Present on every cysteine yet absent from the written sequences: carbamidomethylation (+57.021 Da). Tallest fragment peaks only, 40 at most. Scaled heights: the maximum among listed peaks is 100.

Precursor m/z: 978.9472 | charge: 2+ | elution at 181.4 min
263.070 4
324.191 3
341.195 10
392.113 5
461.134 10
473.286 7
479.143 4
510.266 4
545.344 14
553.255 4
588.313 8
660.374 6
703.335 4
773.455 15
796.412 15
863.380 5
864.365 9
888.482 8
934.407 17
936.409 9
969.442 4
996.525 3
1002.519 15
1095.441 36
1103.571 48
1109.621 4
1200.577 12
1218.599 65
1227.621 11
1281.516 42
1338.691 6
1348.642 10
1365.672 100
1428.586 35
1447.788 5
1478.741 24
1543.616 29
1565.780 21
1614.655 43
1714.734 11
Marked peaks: [(545.34, "y5"), (660.37, "y6"), (773.46, "y7"), (888.48, "y8"), (1002.52, "y9"), (1103.57, "y10"), (1218.60, "y11"), (1365.67, "y12"), (1478.74, "y13"), (1565.78, "y14"), (263.07, "b2"), (392.11, "b3"), (479.14, "b4"), (1200.58, "y11-H2O"), (1348.64, "y12-NH3"), (461.13, "b4-H2O")]
Matches: {"DM[+15.9949]ESLFDTNDLDASVIR": 0.99}
Elemental formula: C81H129N21O33S
Calculated mass: 1955.8782 Da
Share of listed intensity explained: 53%
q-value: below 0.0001
Stretches of unproven order: D1-M2, A13-R17

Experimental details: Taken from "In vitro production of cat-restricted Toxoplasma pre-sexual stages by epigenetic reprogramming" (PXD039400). Organisms in this study: Homo sapiens and Toxoplasma gondii RH. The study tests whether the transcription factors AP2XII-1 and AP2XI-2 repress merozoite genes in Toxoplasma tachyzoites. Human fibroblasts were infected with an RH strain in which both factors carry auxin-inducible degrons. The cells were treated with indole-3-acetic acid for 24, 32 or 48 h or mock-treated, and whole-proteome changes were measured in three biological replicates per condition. Sample details: strain: RH AP2XII-1 mAID / AP2XI-2 mAID; material: infected human foreskin fibroblast cells; genotype: AP2XII-1 and AP2XI-2 conditional double knockdown (auxin-inducible degron); treatment: indole-3-acetic acid (AP2 depletion); time: 48 h; medium: DMEM with 10% fetal bovine serum. Protein digestion was performed with trypsin. Run on Q Exactive HF.